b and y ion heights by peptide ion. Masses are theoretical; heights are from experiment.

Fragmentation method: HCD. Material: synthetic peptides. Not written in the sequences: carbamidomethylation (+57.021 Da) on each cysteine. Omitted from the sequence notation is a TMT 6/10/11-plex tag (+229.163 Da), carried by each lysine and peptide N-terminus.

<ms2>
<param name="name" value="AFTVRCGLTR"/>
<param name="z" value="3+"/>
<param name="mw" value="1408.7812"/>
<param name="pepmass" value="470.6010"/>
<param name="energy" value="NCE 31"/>
<mz>175.119 549.323 606.303 618.342 567.818 446.272 402.750 448.276 511.276 555.298 648.392 301.207 276.167 389.251 303.655 482.765 431.240 481.764</mz>
<intensity>100 86 81 80 65 42 35 35 24 21 21 17 14 11 10 10 8 6</intensity>
<annotation>"y1" "b3" "y5" "b9++" "b8++" "y4" "b5++" "b2" "b7++" "y9++" "b4" "b1" "y2" "y3" "y5++" "b6++" "y7++" "y8++"</annotation>
</ms2>

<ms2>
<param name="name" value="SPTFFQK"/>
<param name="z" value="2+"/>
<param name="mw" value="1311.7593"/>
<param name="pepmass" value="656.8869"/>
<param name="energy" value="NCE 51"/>
<mz>317.202 376.276 515.303 504.334 651.403 662.371 414.255 798.471 899.519 996.572</mz>
<intensity>100 55 41 28 17 13 5 4 3 3</intensity>
<annotation>"b1" "y1" "b3" "y2" "y3" "b4" "b2" "y4" "y5" "y6"</annotation>
</ms2>

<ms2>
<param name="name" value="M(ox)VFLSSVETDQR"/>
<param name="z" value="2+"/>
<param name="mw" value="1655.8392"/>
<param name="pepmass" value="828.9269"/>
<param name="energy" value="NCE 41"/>
<mz>303.178 175.119 921.427 1181.580 377.206 519.252 1280.648 834.395 1034.511 623.342 418.204 476.274 747.363 648.295 736.427 910.491</mz>
<intensity>100 16 9 8 7 7 7 6 6 4 3 3 3 2 1 1</intensity>
<annotation>"y2" "y1" "y8" "y10" "b1" "y4" "y11" "y7" "y9" "b3" "y3" "b2" "y6" "y5" "b4" "b6"</annotation>
</ms2>

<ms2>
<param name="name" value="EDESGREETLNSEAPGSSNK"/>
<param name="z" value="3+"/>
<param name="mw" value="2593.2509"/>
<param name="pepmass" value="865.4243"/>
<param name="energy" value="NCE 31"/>
<mz>888.908 818.457 853.389 409.732 1061.016 474.240 745.352 996.495 376.276 721.404 445.251 581.265 1118.530 577.351 788.868 359.213 688.331 937.434 1009.461 1018.537 1105.569 603.282 965.945 1109.999 1776.808 452.222 490.319 664.383 952.979 1705.771 516.743 631.789</mz>
<intensity>100 87 79 53 28 20 15 15 11 11 10 10 10 9 9 8 7 7 7 7 7 6 6 6 6 4 4 4 4 4 3 3</intensity>
<annotation>"b14++" "y6" "b13++" "y6++" "y18++" "b2" "b11++" "y17++" "y1" "y5" "y7++" "b8++" "y19++" "y3" "b12++" "b1" "b10++" "b15++" "b17++" "y8" "y9" "b3" "b16++" "b19++" "b14" "b6++" "y2" "y4" "y16++" "b13" "b7++" "b9++"</annotation>
</ms2>

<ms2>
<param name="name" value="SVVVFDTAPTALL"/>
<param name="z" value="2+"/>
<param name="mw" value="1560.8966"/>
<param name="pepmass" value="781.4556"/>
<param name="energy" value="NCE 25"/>
<mz>1048.588 514.324 977.551 614.407 876.503 515.339 245.186 1317.725 761.476 1047.572 1246.688 316.223 585.361</mz>
<intensity>100 33 12 11 11 8 7 7 6 4 4 3 2</intensity>
<annotation>"b8" "y5" "b7" "b4" "b6" "b3" "y2" "b11" "b5" "y10" "b10" "y3" "y6"</annotation>
</ms2>

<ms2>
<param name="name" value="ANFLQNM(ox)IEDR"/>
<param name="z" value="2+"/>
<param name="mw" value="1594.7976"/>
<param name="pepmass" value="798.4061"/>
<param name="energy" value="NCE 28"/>
<mz>175.119 290.146 301.207 675.403 803.461 562.319 415.250 917.504 1421.693 921.409 1295.605 1306.666 419.188 532.273 1064.540 1181.562 1034.494 1177.624 793.351 679.308</mz>
<intensity>100 48 33 31 27 25 21 13 10 7 7 7 5 5 5 5 4 4 3 2</intensity>
<annotation>"y1" "y2" "b1" "b4" "b5" "b3" "b2" "b6" "b10" "y7" "y10" "b9" "y3" "y4" "b7" "y9" "y8" "b8" "y6" "y5"</annotation>
</ms2>

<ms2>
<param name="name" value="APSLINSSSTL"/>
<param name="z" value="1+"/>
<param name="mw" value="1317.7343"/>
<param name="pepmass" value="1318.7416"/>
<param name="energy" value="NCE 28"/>
<mz>711.460 1018.542 598.376 301.207 825.503 912.535 1187.647 999.567 1086.599 485.292 608.289 398.260 721.373 834.457</mz>
<intensity>100 88 66 64 50 37 36 33 31 17 6 5 5 2</intensity>
<annotation>"b5" "y10" "b4" "b1" "b6" "b7" "b10" "b8" "b9" "b3" "y6" "b2" "y7" "y8"</annotation>
</ms2>

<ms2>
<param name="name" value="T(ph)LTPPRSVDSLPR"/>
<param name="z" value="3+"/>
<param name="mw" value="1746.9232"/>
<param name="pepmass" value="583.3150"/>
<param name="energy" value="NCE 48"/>
<mz>472.288 175.119 272.172 773.415 587.315 411.184 562.315 385.256 686.383 513.788</mz>
<intensity>100 60 43 18 11 10 9 7 5 3</intensity>
<annotation>"y4" "y1" "y2" "y7" "y5" "b1" "y10++" "y3" "y6" "y9++"</annotation>
</ms2>

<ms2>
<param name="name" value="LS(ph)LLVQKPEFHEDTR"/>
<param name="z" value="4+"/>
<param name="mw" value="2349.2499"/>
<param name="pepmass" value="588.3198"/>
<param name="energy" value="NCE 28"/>
<mz>692.371 276.167 402.685 660.906 515.733 736.421 758.391 773.954 538.953 1030.459 623.337 329.151 520.236 611.014 694.362 847.488 657.295 807.925 343.254 614.342 654.029 505.930 804.363 835.489 391.194 576.647 175.119 463.244 510.253</mz>
<intensity>100 93 35 35 34 31 30 21 19 18 14 13 13 13 13 11 10 10 8 8 7 5 5 5 4 4 3 3 3</intensity>
<annotation>"b13+++" "y2" "y6++" "b7++" "y8++" "b4" "y10++" "b9++" "y11+++" "y8" "b3" "y5++" "y4" "b11+++" "y9++" "b10++" "y5" "y11++" "b1" "y13+++" "b12+++" "y10+++" "y6" "b5" "y3" "y12+++" "y1" "y9+++" "b2"</annotation>
</ms2>

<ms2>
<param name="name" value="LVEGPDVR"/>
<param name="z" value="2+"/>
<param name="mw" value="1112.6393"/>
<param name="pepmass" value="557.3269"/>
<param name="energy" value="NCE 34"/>
<mz>274.187 840.466 571.365 343.254 175.119 442.323 543.289 628.387 771.400 672.331 939.535</mz>
<intensity>100 64 13 11 10 10 8 6 5 2 2</intensity>
<annotation>"y2" "b6" "b3" "b1" "y1" "b2" "y5" "b4" "y7" "y6" "b7"</annotation>
</ms2>

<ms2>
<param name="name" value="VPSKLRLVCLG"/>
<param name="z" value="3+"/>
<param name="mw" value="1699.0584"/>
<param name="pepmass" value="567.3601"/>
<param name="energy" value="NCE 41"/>
<mz>686.421 329.239 435.794 1371.834 492.336 189.123 349.154 637.894 717.408 830.492 626.929 676.463 756.478 1274.782</mz>
<intensity>100 50 32 15 10 7 5 5 4 4 3 3 3 3</intensity>
<annotation>"y10++" "b1" "b4++" "y10" "b5++" "y2" "y3" "y9++" "y6" "y7" "b7++" "b8++" "b9++" "y9"</annotation>
</ms2>

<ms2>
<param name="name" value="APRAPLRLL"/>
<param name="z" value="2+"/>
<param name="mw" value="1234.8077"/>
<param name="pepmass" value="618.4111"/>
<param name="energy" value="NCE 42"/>
<mz>301.207 496.322 468.311 682.461 611.424 835.535 554.361 935.615 552.864 245.186 401.287 418.271 625.398 132.102 313.203</mz>
<intensity>100 71 32 28 26 23 17 17 14 13 9 7 6 4 4</intensity>
<annotation>"b1" "b7++" "y8++" "y6" "y5" "b6" "b3" "y8" "b8++" "y2" "y3" "b6++" "b4" "y1" "b4++"</annotation>
</ms2>

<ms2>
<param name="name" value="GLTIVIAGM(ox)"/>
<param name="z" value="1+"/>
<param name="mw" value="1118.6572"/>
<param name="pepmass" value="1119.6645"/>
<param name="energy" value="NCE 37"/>
<mz>614.407 713.476 501.323 826.560 400.276 287.192 897.597 954.619 166.053 223.075 294.112</mz>
<intensity>100 97 86 29 23 10 10 3 2 2 2</intensity>
<annotation>"b4" "b5" "b3" "b6" "b2" "b1" "b7" "b8" "y1" "y2" "y3"</annotation>
</ms2>